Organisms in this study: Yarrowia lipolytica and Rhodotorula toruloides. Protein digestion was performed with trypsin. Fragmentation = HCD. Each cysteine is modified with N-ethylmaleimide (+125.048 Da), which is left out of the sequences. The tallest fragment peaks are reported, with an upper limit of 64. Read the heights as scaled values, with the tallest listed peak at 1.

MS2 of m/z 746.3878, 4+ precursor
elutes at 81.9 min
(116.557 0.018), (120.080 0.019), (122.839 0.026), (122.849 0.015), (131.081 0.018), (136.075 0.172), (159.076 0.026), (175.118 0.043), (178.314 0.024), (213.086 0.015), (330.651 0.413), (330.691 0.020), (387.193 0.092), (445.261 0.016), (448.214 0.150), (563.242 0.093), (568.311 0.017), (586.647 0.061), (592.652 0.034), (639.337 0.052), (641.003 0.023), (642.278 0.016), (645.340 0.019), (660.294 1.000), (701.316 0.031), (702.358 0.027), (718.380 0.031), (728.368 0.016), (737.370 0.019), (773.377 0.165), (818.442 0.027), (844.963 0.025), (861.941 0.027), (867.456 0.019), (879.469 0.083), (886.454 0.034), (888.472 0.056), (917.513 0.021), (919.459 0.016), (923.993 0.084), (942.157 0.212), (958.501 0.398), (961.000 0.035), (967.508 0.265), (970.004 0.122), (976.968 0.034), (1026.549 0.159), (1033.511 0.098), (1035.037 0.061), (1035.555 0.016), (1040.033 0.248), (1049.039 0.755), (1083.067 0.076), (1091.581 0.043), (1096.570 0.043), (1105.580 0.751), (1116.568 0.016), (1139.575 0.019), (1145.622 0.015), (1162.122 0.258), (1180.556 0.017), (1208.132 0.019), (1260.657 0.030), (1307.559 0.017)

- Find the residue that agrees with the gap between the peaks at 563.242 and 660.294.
  Between the peaks lies a gap of 97.052, matching proline (P), for which the residue mass is 97.053.

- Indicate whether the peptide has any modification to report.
  No modifications to list.

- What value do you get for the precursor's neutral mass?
  2981.522 Da, found by subtracting 1.00728 from the m/z and multiplying the difference by 4.

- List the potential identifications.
  ASPLAQHLVLDDGRPYISYILPDGTDR [confident]

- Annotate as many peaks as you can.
  y1 at 175.118; y4 at 448.214; y5 at 563.242; y6 at 660.294; y6^2+ at 330.651; y7 at 773.377; y7^2+ at 387.193; y8 at 886.454; y15^2+ at 861.941; y16^2+ at 919.459; y17^2+ at 976.968; y18^2+ at 1033.511; y25^3+ at 942.157; b2 at 159.076; b6 at 568.311; b8 at 818.442; b9 at 917.513; b11 at 1145.622; b12 at 1260.657; b16^2+ at 867.456; b17^2+ at 923.993; b18^2+ at 967.508; b18^3+ at 645.340; b19^2+ at 1049.039; b20^2+ at 1105.580; b21^2+ at 1162.122; y6-H2O at 642.278; b18-H2O^2+ at 958.501; b19-H2O^2+ at 1040.033; b20-H2O^2+ at 1096.570; a2 at 131.081; int(PD) at 213.086; imm. Y at 136.075